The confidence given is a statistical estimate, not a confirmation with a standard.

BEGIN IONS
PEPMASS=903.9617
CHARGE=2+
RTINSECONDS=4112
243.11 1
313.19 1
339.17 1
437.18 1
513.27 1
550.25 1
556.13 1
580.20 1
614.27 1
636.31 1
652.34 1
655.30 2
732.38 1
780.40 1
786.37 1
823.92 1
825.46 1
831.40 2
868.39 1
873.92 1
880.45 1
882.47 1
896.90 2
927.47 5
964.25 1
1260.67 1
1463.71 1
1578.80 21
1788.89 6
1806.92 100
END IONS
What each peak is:
y(5): 655.30
b(7)-H2O: 780.40
y(7): 880.45
b(8): 927.47
y(13): 1578.80
precursor: 1806.92
Best candidate: NNM[Oxidation]IIVPEKPM[Oxidation]VFDK (confidence 60%)

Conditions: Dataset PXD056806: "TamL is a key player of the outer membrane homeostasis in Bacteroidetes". The sample originates from Flavobacterium johnsoniae. Conditions of this sample: medium: CYE medium. Proteins were subjected to digestion with trypsin. The instrument used was timsTOF Pro.